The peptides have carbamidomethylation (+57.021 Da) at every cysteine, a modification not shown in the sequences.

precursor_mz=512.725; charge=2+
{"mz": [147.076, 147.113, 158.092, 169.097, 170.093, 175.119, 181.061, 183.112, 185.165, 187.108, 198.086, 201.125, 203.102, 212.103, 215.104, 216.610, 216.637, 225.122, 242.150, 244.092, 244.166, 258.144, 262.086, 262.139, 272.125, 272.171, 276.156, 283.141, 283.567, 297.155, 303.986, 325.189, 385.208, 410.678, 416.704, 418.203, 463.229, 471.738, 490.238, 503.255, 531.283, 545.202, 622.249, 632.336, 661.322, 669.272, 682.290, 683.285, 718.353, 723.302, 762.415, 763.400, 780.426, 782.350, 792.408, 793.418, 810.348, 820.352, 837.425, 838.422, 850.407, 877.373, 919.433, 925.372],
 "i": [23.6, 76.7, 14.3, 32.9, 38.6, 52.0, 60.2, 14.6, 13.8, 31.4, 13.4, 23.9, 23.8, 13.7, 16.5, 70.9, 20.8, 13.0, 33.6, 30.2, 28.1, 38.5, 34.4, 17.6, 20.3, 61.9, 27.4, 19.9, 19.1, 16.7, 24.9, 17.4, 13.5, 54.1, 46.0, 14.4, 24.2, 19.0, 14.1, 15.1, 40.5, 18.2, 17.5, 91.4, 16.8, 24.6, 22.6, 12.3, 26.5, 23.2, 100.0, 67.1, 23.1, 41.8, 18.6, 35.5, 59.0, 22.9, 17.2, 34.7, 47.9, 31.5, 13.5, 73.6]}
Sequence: FGPTCADEK
Chance of being right: 0.90
Alternative assignments: none
Modified residues: only the fixed ones
Molecular formula: C43H65N11O16S
Backbone bonds with an ion: 6 of 8
From protein: Agrin (AGRN, A0A3Q1LTY7)
Location: 1604-1612
Taxon: Bos taurus
Neutral mass: 1023.435 Da
Order not fixed by the main ion series: C5-D7
Peak identities: 147.11 y1, 258.14 y2-H2O, 276.16 y2, 410.68 y7^2, 622.25 y5, 723.30 y6, 820.35 y7, 877.37 y8

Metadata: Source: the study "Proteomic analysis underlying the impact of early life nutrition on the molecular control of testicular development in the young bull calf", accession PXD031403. Biological source: Bos taurus. The peptides come from proteins digested with trypsin. Instrument: Q Exactive; fragmentation: HCD.